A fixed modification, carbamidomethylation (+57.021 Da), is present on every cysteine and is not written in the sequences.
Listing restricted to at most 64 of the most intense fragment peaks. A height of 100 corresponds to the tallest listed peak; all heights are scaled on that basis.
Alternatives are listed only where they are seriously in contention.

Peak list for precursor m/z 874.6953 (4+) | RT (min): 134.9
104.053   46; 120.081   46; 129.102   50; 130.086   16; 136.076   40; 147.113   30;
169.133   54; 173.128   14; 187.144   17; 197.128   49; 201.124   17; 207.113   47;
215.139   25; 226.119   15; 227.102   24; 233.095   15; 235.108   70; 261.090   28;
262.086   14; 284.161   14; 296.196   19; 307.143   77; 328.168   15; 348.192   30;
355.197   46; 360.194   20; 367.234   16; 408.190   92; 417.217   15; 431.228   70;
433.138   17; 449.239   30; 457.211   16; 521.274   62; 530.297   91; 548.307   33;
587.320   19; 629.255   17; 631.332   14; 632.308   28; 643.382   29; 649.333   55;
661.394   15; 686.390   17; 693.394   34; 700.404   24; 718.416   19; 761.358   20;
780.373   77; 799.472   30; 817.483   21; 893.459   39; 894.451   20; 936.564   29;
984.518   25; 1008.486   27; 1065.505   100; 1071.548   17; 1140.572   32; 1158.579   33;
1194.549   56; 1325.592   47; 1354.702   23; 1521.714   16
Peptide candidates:
- AYLTVLGVPEKPQISGFSSPVMEGDLMQLTCK	99%
Modifications: only the fixed ones | Theoretical neutral mass: 3494.7499 Da | Error: +0.6 ppm | Matched intensity: 87% | Backbone bonds with an ion: 19 of 31 | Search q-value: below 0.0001 | Taxon: Mus musculus | Measured neutral mass: 3494.752 Da | Residues the ladder does not order: A1-Y2, P9-S19, P20-V21
Annotation:
104.053   46 <imm M>; 120.081   46 <imm F>; 129.102   50 <y1-H2O>; 130.086   16 <y1-NH3>; 136.076   40 <imm Y>; 147.113   30 <y1>;
169.133   54 <internal VP-CO>; 173.128   14 <internal TV-CO>; 187.144   17 <internal LT-CO>; 197.128   49 <internal VP>; 201.124   17 <internal TV>; 207.113   47 <a2>;
215.139   25 <internal LT>; 226.119   15 <internal PQ>; 227.102   24 <internal PE>; 233.095   15 <internal ME-CO>; 235.108   70 <b2>; 261.090   28 <internal ME>;
262.086   14 <internal TC>; 284.161   14 <internal SPV>; 296.196   19 <unassigned>; 307.143   77 <y2>; 328.168   15 <internal PVM>; 348.192   30 <b3>;
355.197   46 <internal PEK>; 360.194   20 <unassigned>; 367.234   16 <internal LGVP>; 408.190   92 <y3>; 417.217   15 <unassigned>; 431.228   70 <b4-H2O>;
433.138   17 <internal MEGD>; 449.239   30 <b4>; 457.211   16 <internal PVME>; 521.274   62 <y4>; 530.297   91 <b5-H2O>; 548.307   33 <b5>;
587.320   19 <unassigned>; 629.255   17 <internal PVMEGD>; 631.332   14 <unassigned>; 632.308   28 <y5-NH3>; 643.382   29 <b6-H2O>; 649.333   55 <y5>;
661.394   15 <b6>; 686.390   17 <unassigned>; 693.394   34 <internal PEKPQI>; 700.404   24 <b7-H2O>; 718.416   19 <b7>; 761.358   20 <y13^2>;
780.373   77 <y6>; 799.472   30 <b8-H2O>; 817.483   21 <b8>; 893.459   39 <y7>; 894.451   20 <unassigned>; 936.564   29 <unassigned>;
984.518   25 <unassigned>; 1008.486   27 <y8>; 1065.505   100 <y9>; 1071.548   17 <unassigned>; 1140.572   32 <unassigned>; 1158.579   33 <unassigned>;
1194.549   56 <y10>; 1325.592   47 <y11>; 1354.702   23 <unassigned>; 1521.714   16 <y13>

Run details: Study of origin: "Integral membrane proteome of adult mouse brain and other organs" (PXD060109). This one is from Mus musculus. Recorded for this sample: genotype: wild type; material: forebrain; extract: integral membrane fraction (carbonate-extracted); time: adult. Digestion was done with trypsin.